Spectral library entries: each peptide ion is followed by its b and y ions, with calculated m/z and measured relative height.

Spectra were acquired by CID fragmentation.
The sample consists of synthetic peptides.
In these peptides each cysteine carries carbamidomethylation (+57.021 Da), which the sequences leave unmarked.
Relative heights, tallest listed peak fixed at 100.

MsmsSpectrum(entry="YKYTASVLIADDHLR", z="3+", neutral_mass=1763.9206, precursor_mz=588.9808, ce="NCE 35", data=[(270.648, 1, "y4^2+"), (288.203, 2, "y2"), (292.166, 9, "b2"), (328.162, 2, "y5^2+"), (363.680, 3, "y6^2+"), (407.211, 2, "b7^2+"), (420.222, 7, "y7^2+"), (425.262, 3, "y3"), (455.229, 6, "b3"), (463.753, 3, "b8^2+"), (476.764, 4, "y8^2+"), (520.295, 3, "b9^2+"), (526.298, 1, "y9^2+"), (540.289, 5, "y4"), (555.813, 2, "b10^2+"), (556.277, 4, "b4"), (569.814, 4, "y10^2+"), (605.333, 4, "y11^2+"), (613.327, 1, "b11^2+"), (627.314, 1, "b5"), (655.316, 16, "y5"), (670.840, 1, "b12^2+"), (714.346, 1, "b6"), (726.353, 19, "y6"), (737.388, 100, "y13^2+"), (739.370, 6, "b13^2+"), (795.912, 3, "b14^2+"), (801.436, 4, "y14^2+"), (813.414, 5, "b7"), (839.437, 10, "y7"), (926.498, 6, "b8"), (952.521, 5, "y8"), (1039.582, 2, "b9")])

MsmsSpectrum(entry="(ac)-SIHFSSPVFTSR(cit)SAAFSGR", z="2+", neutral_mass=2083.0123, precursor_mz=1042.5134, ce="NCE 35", data=[(319.172, 4, "y3"), (380.193, 40, "b3"), (466.241, 11, "y4"), (527.261, 41, "b4"), (537.278, 10, "y5"), (608.315, 9, "y6"), (614.293, 26, "b5"), (695.347, 40, "y7"), (701.325, 23, "b6"), (798.378, 1, "b7"), (809.897, 3, "b15^2+"), (852.432, 7, "y8"), (852.921, 2, "y16^2+"), (897.446, 24, "b8"), (921.450, 22, "y17^2+"), (939.464, 19, "y9"), (977.992, 9, "y18^2+"), (1044.515, 2, "b9"), (1145.563, 11, "b10"), (1187.580, 36, "y11"), (1232.595, 3, "b11"), (1286.649, 4, "y12"), (1383.702, 100, "y13"), (1389.680, 3, "b12"), (1470.734, 39, "y14"), (1476.712, 3, "b13"), (1547.749, 3, "b14"), (1557.766, 60, "y15"), (1618.786, 9, "b15"), (1704.834, 32, "y16"), (1765.854, 6, "b16"), (1852.886, 2, "b17"), (1909.908, 1, "b18")])

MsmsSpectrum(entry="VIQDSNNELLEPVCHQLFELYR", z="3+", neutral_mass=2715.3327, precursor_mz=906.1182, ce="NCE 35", data=[(341.218, 5, "b3"), (451.266, 4, "y3"), (456.245, 4, "b4"), (543.277, 4, "b5"), (553.293, 2, "y8^2+"), (580.309, 7, "y4"), (633.308, 7, "y9^2+"), (657.320, 2, "b6"), (682.843, 1, "y10^2+"), (727.377, 8, "y5"), (731.369, 84, "y11^2+"), (771.363, 4, "b7"), (795.890, 31, "y12^2+"), (840.461, 11, "y6"), (852.432, 34, "y13^2+"), (874.917, 12, "b15^2+"), (908.974, 2, "y14^2+"), (938.947, 1, "b16^2+"), (968.520, 2, "y7"), (973.496, 20, "y15^2+"), (995.489, 2, "b17^2+"), (1013.490, 7, "b9"), (1030.517, 18, "y16^2+"), (1069.023, 4, "b18^2+"), (1087.539, 27, "y17^2+"), (1105.579, 4, "y8"), (1126.574, 9, "b10"), (1131.055, 42, "y18^2+"), (1133.544, 2, "b19^2+"), (1188.568, 100, "y19^2+"), (1190.086, 11, "b20^2+"), (1252.597, 75, "y20^2+"), (1255.616, 9, "b11"), (1265.609, 4, "y9"), (1271.618, 1, "b21^2+"), (1352.669, 2, "b12"), (1461.731, 5, "y11")])

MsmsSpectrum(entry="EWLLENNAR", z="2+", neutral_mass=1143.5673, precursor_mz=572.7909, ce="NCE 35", data=[(175.119, 2, "y1"), (246.156, 5, "y2"), (316.129, 9, "b2"), (358.688, 2, "y6^2+"), (360.199, 8, "y3"), (415.230, 22, "y7^2+"), (429.213, 11, "b3"), (474.242, 55, "y4"), (508.270, 1, "y8^2+"), (542.297, 7, "b4"), (603.284, 100, "y5"), (671.340, 4, "b5"), (716.369, 55, "y6"), (829.453, 24, "y7"), (899.426, 1, "b7")])

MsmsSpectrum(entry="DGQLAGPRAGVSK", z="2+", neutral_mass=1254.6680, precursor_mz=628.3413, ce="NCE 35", data=[(234.145, 5, "y2"), (301.114, 14, "b3"), (386.227, 2, "y8^2+"), (390.235, 2, "y4"), (414.198, 7, "b4"), (421.746, 5, "y9^2+"), (461.272, 3, "y5"), (462.238, 1, "b10^2+"), (478.288, 8, "y10^2+"), (485.235, 6, "b5"), (542.257, 4, "b6"), (570.828, 100, "y12^2+"), (714.426, 16, "y7"), (771.447, 46, "y8"), (795.411, 3, "b8"), (842.484, 37, "y9"), (866.448, 2, "b9"), (923.469, 2, "b10"), (955.568, 10, "y10"), (1022.538, 16, "b11"), (1109.570, 6, "b12")])

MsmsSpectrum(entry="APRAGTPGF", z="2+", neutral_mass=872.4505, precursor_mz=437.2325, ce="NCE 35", data=[(166.086, 17, "y1"), (169.097, 2, "b2"), (223.108, 2, "y2"), (320.160, 99, "y3"), (325.198, 2, "b3"), (326.182, 16, "b7^2+"), (354.693, 29, "b8^2+"), (396.235, 2, "b4"), (401.714, 7, "y8^2+"), (421.208, 4, "y4"), (453.257, 4, "b5"), (549.267, 2, "y6"), (554.305, 100, "b6"), (705.368, 4, "y7"), (708.379, 29, "b8")])

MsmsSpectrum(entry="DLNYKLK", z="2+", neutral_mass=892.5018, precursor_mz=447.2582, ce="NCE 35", data=[(147.113, 5, "y1"), (229.118, 22, "b2"), (260.197, 10, "y2"), (333.203, 16, "y5^2+"), (343.161, 9, "b3"), (388.292, 11, "y3"), (389.745, 61, "y6^2+"), (506.225, 7, "b4"), (551.355, 33, "y4"), (634.320, 3, "b5"), (665.398, 100, "y5"), (747.404, 15, "b6")])

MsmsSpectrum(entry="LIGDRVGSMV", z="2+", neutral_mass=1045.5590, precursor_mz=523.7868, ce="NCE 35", data=[(227.175, 15, "b2"), (249.127, 3, "y2"), (336.159, 1, "y3"), (393.180, 2, "y4"), (399.224, 3, "b4"), (410.703, 3, "y8^2+"), (465.247, 24, "b9^2+"), (467.245, 6, "y9^2+"), (492.249, 4, "y5"), (555.325, 4, "b5"), (648.350, 2, "y6"), (654.393, 8, "b6"), (711.415, 4, "b7"), (763.377, 2, "y7"), (798.447, 8, "b8"), (820.398, 100, "y8"), (929.487, 6, "b9"), (933.482, 2, "y9")])

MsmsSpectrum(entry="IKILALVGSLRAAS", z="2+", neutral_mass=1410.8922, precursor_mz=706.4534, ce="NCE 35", data=[(242.186, 5, "b2"), (355.270, 9, "b3"), (404.225, 10, "y4"), (404.786, 2, "b8^2+"), (437.261, 1, "y9^2+"), (468.354, 6, "b4"), (504.844, 2, "b10^2+"), (517.309, 8, "y5"), (529.322, 2, "y11^2+"), (539.392, 15, "b5"), (582.895, 32, "b11^2+"), (604.341, 30, "y6"), (618.414, 33, "b12^2+"), (649.911, 8, "y13^2+"), (652.476, 27, "b6"), (653.932, 100, "b13^2+"), (661.363, 83, "y7"), (751.544, 56, "b7"), (760.431, 46, "y8"), (808.565, 16, "b8"), (873.515, 33, "y9"), (895.598, 6, "b9"), (944.552, 32, "y10"), (1008.682, 7, "b10"), (1057.636, 24, "y11"), (1164.783, 4, "b11"), (1170.720, 26, "y12")])

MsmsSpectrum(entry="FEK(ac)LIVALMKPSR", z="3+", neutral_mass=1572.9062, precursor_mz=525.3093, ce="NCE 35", data=[(277.118, 9, "b2"), (309.673, 1, "y5^2+"), (337.200, 1, "b5^2+"), (359.204, 10, "y3"), (366.215, 2, "y6^2+"), (401.734, 6, "y7^2+"), (422.252, 3, "b7^2+"), (447.224, 22, "b3"), (451.268, 8, "y8^2+"), (478.794, 4, "b8^2+"), (487.299, 7, "y4"), (507.810, 17, "y9^2+"), (560.308, 4, "b4"), (564.352, 46, "y10^2+"), (618.339, 7, "y5"), (649.405, 100, "y11^2+"), (656.888, 1, "b11^2+"), (673.392, 7, "b5"), (713.926, 17, "y12^2+"), (731.423, 3, "y6"), (772.460, 2, "b6"), (802.460, 4, "y7"), (843.497, 5, "b7"), (901.529, 3, "y8"), (956.582, 1, "b8")])

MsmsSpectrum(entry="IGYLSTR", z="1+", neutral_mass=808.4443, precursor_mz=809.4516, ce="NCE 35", data=[(276.167, 14, "y2"), (334.176, 100, "b3"), (363.199, 17, "y3"), (447.260, 28, "b4"), (476.283, 28, "y4"), (534.292, 12, "b5"), (635.340, 9, "b6"), (639.346, 30, "y5"), (696.367, 14, "y6")])

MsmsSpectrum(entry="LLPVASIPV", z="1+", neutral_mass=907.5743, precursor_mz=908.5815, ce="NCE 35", data=[(486.292, 2, "y5"), (494.334, 1, "b5"), (581.366, 6, "b6"), (682.413, 9, "y7"), (694.450, 100, "b7"), (791.503, 11, "b8")])